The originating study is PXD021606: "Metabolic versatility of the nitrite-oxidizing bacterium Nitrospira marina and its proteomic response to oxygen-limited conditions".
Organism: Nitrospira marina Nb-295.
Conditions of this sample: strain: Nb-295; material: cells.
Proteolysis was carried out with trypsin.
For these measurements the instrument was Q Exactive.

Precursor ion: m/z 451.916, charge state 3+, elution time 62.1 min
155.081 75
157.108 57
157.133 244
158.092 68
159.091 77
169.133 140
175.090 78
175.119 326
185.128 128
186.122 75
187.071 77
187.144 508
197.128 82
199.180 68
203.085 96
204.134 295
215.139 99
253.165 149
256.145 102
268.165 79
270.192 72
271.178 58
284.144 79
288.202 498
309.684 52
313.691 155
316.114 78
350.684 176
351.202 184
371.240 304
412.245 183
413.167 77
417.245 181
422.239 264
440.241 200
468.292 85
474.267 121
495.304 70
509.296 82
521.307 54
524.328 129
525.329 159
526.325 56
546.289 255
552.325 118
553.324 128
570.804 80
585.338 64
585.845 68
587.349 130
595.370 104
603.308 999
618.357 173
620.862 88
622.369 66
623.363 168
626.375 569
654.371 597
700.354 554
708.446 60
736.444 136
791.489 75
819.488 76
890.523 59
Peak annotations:
| m/z | ion |
|---|---|
| 175.119 | y1 +R |
| 288.202 | y2 +I |
| 417.245 | y3 +E |
| 546.289 | y4 +E |
| 603.308 | y5 +G |
| 700.354 | y6 +P |
| 350.684 | y6^2 |
| 371.240 | b3 +SLR(me) |
| 186.122 | b3^2 |
| 468.292 | b4 +P |
| 654.371 | b5 +W |
| 157.108 | y1-H2O |
| 158.092 | y1-NH3 |
| 270.192 | y2-H2O |
| 271.178 | y2-NH3 |
| 626.375 | a5 |
| 316.114 | internal-GEE |
| 413.167 | internal-PGEE |
| 159.091 | imm W |
Peptide call: SLR(me)PWPGEEIR (prob. 0.75)